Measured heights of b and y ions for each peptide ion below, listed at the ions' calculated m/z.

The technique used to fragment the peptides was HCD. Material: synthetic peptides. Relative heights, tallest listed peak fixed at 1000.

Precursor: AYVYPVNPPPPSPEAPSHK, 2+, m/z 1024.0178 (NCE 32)
- 235.108 (400) [b2];
- 284.172 (30) [y2];
- 334.176 (450) [b3];
- 468.257 (130) [y4];
- 475.241 (30) [y9^2];
- 497.239 (50) [b4];
- 523.767 (110) [y10^2];
- 539.294 (80) [y5];
- 572.293 (140) [y11^2];
- 594.292 (50) [b5];
- 620.820 (350) [y12^2];
- 677.841 (30) [y13^2];
- 693.361 (40) [b6];
- 765.389 (130) [y7];
- 775.902 (80) [y15^2];
- 807.404 (30) [b7];
- 852.421 (30) [y8];
- 857.433 (30) [y16^2];
- 904.456 (20) [b8];
- 949.474 (100) [y9];
- 1046.526 (470) [y10];
- 1143.579 (520) [y11];
- 1240.632 (1000) [y12];
- 1354.675 (80) [y13];
- 1453.743 (20) [y14];
- 1550.796 (160) [y15]

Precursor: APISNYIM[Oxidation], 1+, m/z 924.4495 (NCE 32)
- 166.053 (450) [y1];
- 169.097 (460) [b2];
- 279.137 (840) [y2];
- 282.181 (350) [b3];
- 369.213 (270) [b4];
- 442.201 (260) [y3];
- 483.256 (470) [b5];
- 556.244 (90) [y4];
- 646.320 (1000) [b6];
- 759.404 (240) [b7];
- 853.412 (150) [y7]

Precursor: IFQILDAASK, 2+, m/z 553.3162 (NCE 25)
- 234.145 (50) [y2];
- 261.160 (450) [b2];
- 302.669 (30) [y6^2];
- 305.182 (30) [y3];
- 376.219 (80) [y4];
- 389.218 (420) [b3];
- 423.240 (220) [y8^2];
- 491.246 (180) [y5];
- 496.774 (240) [y9^2];
- 502.302 (100) [b4];
- 604.330 (440) [y6];
- 615.386 (30) [b5];
- 717.414 (610) [y7];
- 730.413 (10) [b6];
- 845.473 (1000) [y8];
- 992.541 (240) [y9]

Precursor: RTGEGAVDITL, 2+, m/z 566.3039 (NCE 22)
- 132.102 (100) [y1];
- 233.150 (790) [y2];
- 336.177 (20) [b7^2];
- 346.234 (40) [y3];
- 393.691 (160) [b8^2];
- 444.220 (30) [b4];
- 450.233 (320) [b9^2];
- 461.261 (40) [y4];
- 500.757 (1000) [b10^2];
- 560.329 (20) [y5];
- 572.279 (70) [b6];
- 671.347 (160) [b7];
- 786.374 (430) [b8];
- 899.458 (880) [b9];
- 1000.506 (150) [b10]

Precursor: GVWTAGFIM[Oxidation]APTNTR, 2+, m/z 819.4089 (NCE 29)
- 157.097 (70) [b2];
- 175.119 (60) [y1];
- 276.167 (60) [y2];
- 343.176 (240) [b3];
- 390.210 (40) [y3];
- 403.695 (10) [y7^2];
- 444.224 (220) [b4];
- 460.237 (40) [y8^2];
- 491.257 (40) [y4];
- 515.261 (120) [b5];
- 533.771 (20) [y9^2];
- 562.282 (30) [y10^2];
- 572.283 (100) [b6];
- 588.310 (660) [y5];
- 597.800 (70) [y11^2];
- 648.324 (90) [y12^2];
- 659.347 (500) [y6];
- 719.351 (110) [b7];
- 741.364 (170) [y13^2];
- 806.383 (660) [y7];
- 832.435 (60) [b8];
- 919.467 (540) [y8];
- 979.471 (30) [b9];
- 1050.508 (40) [b10];
- 1066.535 (250) [y9];
- 1123.556 (1000) [y10];
- 1194.594 (490) [y11];
- 1295.641 (300) [y12];
- 1481.721 (20) [y13]

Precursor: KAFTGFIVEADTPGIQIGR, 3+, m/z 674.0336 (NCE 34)
- 175.119 (370) [y1];
- 232.140 (140) [y2];
- 345.224 (110) [y3];
- 370.724 (420) [y7^2];
- 421.248 (60) [y8^2];
- 473.283 (180) [y4];
- 586.367 (100) [y5];
- 643.389 (410) [y6];
- 652.345 (340) [b6];
- 740.441 (1000) [y7];
- 765.429 (400) [b7];
- 841.489 (170) [y8];
- 864.498 (260) [b8];
- 956.516 (130) [y9];
- 993.540 (110) [b9];
- 1027.553 (60) [y10];
- 1064.578 (60) [b10];
- 1156.596 (50) [y11];
- 1179.604 (70) [b11]

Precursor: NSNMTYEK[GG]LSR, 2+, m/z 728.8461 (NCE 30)
- 175.119 (100) [y1];
- 202.082 (600) [b2];
- 262.151 (260) [y2];
- 316.125 (310) [b3];
- 375.235 (140) [y3];
- 505.767 (70) [y7^2];
- 571.287 (70) [y8^2];
- 617.373 (150) [y4];
- 628.309 (120) [y9^2];
- 671.825 (190) [y10^2];
- 746.416 (360) [y5];
- 909.479 (800) [y6];
- 1010.527 (1000) [y7];
- 1141.567 (370) [y8];
- 1255.610 (190) [y9]

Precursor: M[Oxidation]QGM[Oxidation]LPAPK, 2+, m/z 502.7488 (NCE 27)
- 147.113 (50) [y1];
- 244.166 (650) [y2];
- 276.101 (360) [b2];
- 315.203 (110) [y3];
- 333.123 (80) [b3];
- 412.255 (620) [y4];
- 429.231 (60) [y8^2];
- 480.158 (90) [b4];
- 525.340 (150) [y5];
- 593.242 (140) [b5];
- 672.375 (170) [y6];
- 690.295 (10) [b6];
- 729.396 (1000) [y7];
- 761.332 (150) [b7];
- 857.455 (150) [y8]